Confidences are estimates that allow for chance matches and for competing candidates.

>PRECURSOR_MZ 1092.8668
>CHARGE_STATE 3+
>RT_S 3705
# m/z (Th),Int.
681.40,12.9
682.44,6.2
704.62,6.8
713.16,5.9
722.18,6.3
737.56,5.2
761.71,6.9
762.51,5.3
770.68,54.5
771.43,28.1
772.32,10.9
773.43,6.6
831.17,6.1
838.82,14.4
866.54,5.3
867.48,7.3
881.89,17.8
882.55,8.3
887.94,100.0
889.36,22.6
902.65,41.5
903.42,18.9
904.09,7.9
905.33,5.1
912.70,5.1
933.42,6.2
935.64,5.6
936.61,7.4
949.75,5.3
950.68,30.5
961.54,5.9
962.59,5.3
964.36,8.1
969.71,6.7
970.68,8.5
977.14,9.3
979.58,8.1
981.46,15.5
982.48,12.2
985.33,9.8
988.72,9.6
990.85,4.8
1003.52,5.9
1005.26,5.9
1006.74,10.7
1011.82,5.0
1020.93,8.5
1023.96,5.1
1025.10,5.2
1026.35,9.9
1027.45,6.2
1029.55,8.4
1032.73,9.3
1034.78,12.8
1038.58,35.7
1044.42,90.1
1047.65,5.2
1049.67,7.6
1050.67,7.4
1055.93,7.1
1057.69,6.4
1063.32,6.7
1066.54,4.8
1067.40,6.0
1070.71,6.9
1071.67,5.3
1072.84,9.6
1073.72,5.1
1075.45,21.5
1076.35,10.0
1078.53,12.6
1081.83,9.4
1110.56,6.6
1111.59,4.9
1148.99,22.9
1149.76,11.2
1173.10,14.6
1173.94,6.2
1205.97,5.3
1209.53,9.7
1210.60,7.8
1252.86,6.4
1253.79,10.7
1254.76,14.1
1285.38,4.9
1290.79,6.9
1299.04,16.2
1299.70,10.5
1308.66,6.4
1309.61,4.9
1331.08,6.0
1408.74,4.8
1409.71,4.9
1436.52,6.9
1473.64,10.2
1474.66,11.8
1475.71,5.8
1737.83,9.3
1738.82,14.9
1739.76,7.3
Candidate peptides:
1. FIIQDRC(+57.02)PHTRDSTIQVVENGESSQGRF, confident
Modifications: carbamidomethylation on C7; Elemental formula: C138H218N44O47S; Precursor mass error: +1.3 ppm; Protein match: Uromodulin (UMOD, P07911); Residues the ladder does not order: F1-C7, P8-D12, S13-Q16, G21-E22, S23-F28
Peak labels: 681.40: y6, 682.44: y6 13C, 770.68: b12++, 867.48: y8, 933.42: b7, 964.36: y9-NH3, 981.46: y9, 982.48: y9 13C, 985.33: b16++, 1034.78: b17++, 1110.56: y10, 1111.59: y10 13C, 1148.99: b19++, 1209.53: y11, 1210.60: y11 13C, 1299.04: b22++, 1308.66: y12, 1309.61: y12 13C, 1737.83: y16

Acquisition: The sample originates from Homo sapiens. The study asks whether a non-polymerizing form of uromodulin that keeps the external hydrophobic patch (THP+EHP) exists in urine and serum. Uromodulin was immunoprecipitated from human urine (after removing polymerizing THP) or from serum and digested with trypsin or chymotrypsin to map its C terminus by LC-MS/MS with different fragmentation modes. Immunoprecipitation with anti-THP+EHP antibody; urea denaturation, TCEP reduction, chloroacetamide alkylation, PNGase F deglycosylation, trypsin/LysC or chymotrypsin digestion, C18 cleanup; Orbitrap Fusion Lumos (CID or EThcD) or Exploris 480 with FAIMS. Experimental condition: method: Orbitrap Fusion Lumos, chymotrypsin digest, CID. Enzyme used for proteolysis: chymotrypsin. Tandem mass spectra were obtained by CID. MS2 resolution: low (0.5 m/z tolerance).